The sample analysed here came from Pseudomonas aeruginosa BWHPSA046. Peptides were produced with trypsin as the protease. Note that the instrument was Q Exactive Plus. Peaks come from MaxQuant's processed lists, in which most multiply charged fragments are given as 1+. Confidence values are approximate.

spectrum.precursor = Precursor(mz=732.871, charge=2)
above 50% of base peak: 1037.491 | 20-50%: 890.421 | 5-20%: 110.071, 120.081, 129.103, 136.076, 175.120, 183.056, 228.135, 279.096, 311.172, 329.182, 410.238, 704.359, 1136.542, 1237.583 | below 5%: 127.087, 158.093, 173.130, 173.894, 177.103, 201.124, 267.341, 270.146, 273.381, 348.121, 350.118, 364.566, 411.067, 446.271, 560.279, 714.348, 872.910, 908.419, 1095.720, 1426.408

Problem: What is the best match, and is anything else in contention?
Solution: LNTVFGEEEGTIR, almost certain, 99%

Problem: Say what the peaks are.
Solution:
175.120 → y1
446.271 → y4
704.359 → y6
1037.491 → y9
1136.542 → y10
228.135 → b2
329.182 → b3
890.421 → b8
158.093 → y1-NH3
560.279 → y10-NH3++
311.172 → b3-H2O
410.238 → b4-H2O
173.130 → TV-CO internal
201.124 → TV internal
120.081 → immonium F